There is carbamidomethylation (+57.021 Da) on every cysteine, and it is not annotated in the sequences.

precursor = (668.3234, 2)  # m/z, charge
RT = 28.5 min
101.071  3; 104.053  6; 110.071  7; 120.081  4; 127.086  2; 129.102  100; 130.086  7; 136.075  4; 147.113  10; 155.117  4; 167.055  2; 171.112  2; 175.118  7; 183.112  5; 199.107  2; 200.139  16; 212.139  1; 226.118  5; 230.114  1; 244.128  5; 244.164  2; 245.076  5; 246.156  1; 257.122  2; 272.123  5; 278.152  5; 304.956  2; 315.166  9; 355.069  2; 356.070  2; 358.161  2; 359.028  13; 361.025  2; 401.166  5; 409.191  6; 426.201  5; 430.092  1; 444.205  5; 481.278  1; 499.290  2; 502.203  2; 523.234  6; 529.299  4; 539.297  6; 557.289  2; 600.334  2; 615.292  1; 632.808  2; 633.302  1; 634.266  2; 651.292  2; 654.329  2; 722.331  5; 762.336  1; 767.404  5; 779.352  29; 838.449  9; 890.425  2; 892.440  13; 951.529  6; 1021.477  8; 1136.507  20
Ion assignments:
101.07	immonium Q
104.05	immonium M
129.10	y1-H2O
130.09	y1-NH3
147.11	y1
171.11	internal-IG
183.11	b2-NH3
200.14	b2
244.13	internal-KD
245.08	internal-DE
257.12	internal-GAQ
278.15	y2
315.17	b3
358.16	internal-DEI
409.19	y3
426.20	b4-H2O
444.21	b4
523.23	y4
529.30	a5
557.29	b5
632.81	y11²⁺
634.27	y5-NH3
651.29	y5
722.33	y6
762.34	y7-NH3
779.35	y7
892.44	y8
1021.48	y9
1136.51	y10
Top hit: AKDEIGAQNMMK
Reliability: confident, 99%
Mods: none
Molecular formula: C54H94N16O19S2
Calculated monoisotopic mass: 1334.6323 Da
Error: -0.0 ppm
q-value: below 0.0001

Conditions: The sample was prepared from Dreissena polymorpha. Digestion: trypsin. The experiment used Q Exactive as its mass spectrometer.